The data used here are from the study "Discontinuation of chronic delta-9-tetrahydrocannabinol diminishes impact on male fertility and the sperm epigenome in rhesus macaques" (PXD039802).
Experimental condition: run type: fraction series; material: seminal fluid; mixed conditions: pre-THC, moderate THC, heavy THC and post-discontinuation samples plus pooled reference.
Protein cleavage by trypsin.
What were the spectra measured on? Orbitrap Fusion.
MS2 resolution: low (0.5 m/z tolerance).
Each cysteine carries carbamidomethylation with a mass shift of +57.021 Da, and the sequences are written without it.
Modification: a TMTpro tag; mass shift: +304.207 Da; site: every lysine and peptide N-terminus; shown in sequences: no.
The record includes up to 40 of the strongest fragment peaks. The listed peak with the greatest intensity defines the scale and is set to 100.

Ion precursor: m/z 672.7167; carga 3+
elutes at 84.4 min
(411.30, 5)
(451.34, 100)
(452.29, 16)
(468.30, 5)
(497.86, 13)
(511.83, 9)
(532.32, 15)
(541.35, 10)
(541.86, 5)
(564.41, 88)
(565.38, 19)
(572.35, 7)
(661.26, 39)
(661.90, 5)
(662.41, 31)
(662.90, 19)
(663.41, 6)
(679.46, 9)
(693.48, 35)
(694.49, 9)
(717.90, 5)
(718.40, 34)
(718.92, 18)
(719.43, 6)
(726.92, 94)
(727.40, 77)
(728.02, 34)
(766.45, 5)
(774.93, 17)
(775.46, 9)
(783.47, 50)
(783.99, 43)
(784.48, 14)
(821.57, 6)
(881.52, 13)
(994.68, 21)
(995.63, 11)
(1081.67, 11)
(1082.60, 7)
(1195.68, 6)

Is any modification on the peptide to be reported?
Modifications to report: none.

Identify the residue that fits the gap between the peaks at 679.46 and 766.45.
Measured gap 86.99 versus residue mass 87.03: a match to serine (S).

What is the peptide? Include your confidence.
{"AGVFSDLSNQELK": "confident, 99%"}

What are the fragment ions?
451.34 = y(1) +K | 564.41 = y(2) +L | 693.48 = y(3) +E | 821.57 = y(4) +Q | 411.30 = y(4)^2+ | 468.30 = y(5)^2+ +N | 511.83 = y(6)^2+ +S | 679.46 = b(4) | 766.45 = b(5) +S | 881.52 = b(6) +D | 994.68 = b(7) +L | 497.86 = b(7)^2+ | 1081.67 = b(8) +S | 541.35 = b(8)^2+ | 1195.68 = b(9) +N | 726.92 = b(11)^2+ +QE | 783.47 = b(12)^2+ +L | 717.90 = b(11)-H2O^2+ | 532.32 = b(3) or b(8)-H2O^2+ | 452.29 = y(1) iso1 | 565.38 = y(2) iso1 | 694.49 = y(3) iso1 | 995.63 = b(7) iso1 | 1082.60 = b(8) iso1

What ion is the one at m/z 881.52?
At m/z 881.52 the ion is b(6), which denotes the first 6 residues (AGVFSD), charge 1+.

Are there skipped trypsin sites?
No.